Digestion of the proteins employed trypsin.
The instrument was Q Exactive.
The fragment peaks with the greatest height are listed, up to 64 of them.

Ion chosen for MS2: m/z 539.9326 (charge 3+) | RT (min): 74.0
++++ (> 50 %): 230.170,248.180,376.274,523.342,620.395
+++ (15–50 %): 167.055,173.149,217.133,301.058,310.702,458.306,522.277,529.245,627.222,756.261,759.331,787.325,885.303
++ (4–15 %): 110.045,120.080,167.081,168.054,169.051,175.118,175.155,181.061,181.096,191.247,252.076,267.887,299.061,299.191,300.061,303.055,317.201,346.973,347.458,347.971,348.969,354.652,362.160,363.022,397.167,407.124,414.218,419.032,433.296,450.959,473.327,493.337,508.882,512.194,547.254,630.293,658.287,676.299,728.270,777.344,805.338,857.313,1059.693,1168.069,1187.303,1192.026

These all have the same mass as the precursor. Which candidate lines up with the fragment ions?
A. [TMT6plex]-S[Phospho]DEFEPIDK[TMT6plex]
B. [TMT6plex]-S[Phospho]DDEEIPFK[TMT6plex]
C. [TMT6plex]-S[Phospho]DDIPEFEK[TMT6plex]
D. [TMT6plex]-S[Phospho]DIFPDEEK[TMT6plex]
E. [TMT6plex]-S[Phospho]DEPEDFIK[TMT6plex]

The answer is B.

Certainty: 99%
Assignments: 523.342 y2, 376.274 y1, 620.395 y3, 230.170 cleaved tag, 787.325 b5-H3PO4, 756.261 b4, 529.245 b3-H3PO4, 885.303 b5, 310.702 y3²⁺, 627.222 b3, 658.287 b4-H3PO4, 728.270 a4, 120.080 immonium F, 512.194 b2, 857.313 a5, 414.218 b2-H3PO4, 397.167 b1